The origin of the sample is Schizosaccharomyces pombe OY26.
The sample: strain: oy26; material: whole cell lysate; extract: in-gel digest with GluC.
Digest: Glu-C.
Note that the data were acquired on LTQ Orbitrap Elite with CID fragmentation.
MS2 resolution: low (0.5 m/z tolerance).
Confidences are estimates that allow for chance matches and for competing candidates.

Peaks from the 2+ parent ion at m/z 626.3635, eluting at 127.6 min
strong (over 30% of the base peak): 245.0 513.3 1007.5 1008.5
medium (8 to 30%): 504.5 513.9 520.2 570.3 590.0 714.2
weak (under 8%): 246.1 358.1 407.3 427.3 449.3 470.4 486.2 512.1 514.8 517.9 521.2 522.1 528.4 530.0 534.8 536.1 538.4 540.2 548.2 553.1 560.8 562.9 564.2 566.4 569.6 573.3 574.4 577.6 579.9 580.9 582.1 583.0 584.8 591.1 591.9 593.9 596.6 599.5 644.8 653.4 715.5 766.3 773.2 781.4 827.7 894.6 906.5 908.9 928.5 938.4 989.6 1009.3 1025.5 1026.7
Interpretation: [Acetyl]-ALPTIDLKIPE (firm, 99%)
Error: +0.2 ppm; Matched intensity: 74%; Bonds covered: 7 of 10; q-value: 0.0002; Source protein: DNA replication licensing factor mcm7 (mcm7, O75001); Residues: 2-12; Protein's organism: Schizosaccharomyces pombe; Neutral mass: 1250.712 Da
Labelled peaks:
mz,ion
245.0,y2
358.1,y3
486.2,y4
714.2,y6
1025.5,y9
513.3,y9++
570.3,y10++
538.4,b5
653.4,b6
766.3,b7
894.6,b8
1007.5,b9
520.2,b5-H2O
989.6,b9-H2O
504.5,b9++ or y9-H2O++
521.2,b5-H2O iso1
1008.5,b9 iso1